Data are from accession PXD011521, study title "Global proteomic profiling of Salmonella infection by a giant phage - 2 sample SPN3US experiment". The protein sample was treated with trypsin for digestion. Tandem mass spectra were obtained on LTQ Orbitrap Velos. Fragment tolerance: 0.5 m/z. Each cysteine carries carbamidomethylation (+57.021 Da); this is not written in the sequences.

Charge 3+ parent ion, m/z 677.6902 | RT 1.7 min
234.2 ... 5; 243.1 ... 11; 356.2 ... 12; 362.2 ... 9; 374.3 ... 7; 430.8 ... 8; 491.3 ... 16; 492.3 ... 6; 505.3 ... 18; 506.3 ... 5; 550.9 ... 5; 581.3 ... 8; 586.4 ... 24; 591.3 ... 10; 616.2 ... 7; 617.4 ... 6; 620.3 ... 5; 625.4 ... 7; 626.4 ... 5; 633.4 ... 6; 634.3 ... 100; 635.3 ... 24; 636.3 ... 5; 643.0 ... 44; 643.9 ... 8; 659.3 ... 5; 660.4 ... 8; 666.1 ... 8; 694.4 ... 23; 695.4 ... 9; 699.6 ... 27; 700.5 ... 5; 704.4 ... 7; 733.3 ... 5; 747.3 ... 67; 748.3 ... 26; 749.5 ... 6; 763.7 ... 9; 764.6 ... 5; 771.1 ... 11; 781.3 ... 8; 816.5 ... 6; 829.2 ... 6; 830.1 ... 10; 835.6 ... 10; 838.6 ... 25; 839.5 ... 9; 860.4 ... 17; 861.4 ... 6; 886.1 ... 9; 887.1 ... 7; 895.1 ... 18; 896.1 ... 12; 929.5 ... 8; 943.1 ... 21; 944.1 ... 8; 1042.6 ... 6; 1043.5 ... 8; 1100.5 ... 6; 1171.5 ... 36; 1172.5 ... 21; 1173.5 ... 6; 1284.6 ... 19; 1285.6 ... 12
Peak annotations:
mz,ion
234.2,y(2)
362.2,y(3)
491.3,y(4)
634.3,y(5)
747.3,y(6)
374.3,y(6) 2+
860.4,y(7)
430.8,y(7) 2+
838.6,y(15) 2+
895.1,y(16) 2+
243.1,b(2)
356.2,b(3)
581.3,b(5)
694.4,b(6)
1043.5,b(9)
1100.5,b(10)
550.9,b(10) 2+
1171.5,b(11)
586.4,b(11) 2+
1284.6,b(12)
643.0,b(12) 2+
699.6,b(13) 2+
771.1,b(14) 2+
835.6,b(15) 2+
943.1,b(17) 2+
616.2,y(5)-H2O
660.4,y(12)-H2O 2+
886.1,y(16)-H2O 2+
492.3,y(4) iso1
635.3,y(5) iso1
695.4,b(6) iso1
748.3,y(6) iso1
861.4,y(7) iso1
1172.5,b(11) iso1
1285.6,b(12) iso1
Peptide call: LELPQLSDFGALLE[Methyl]EQSK
Certainty: 0.55
Other contenders: LELPQLSDFGALLEE[Methyl]QSK (confidence 0.30)
The peaks do not settle the modification site.
Measured neutral mass: 2030.049 Da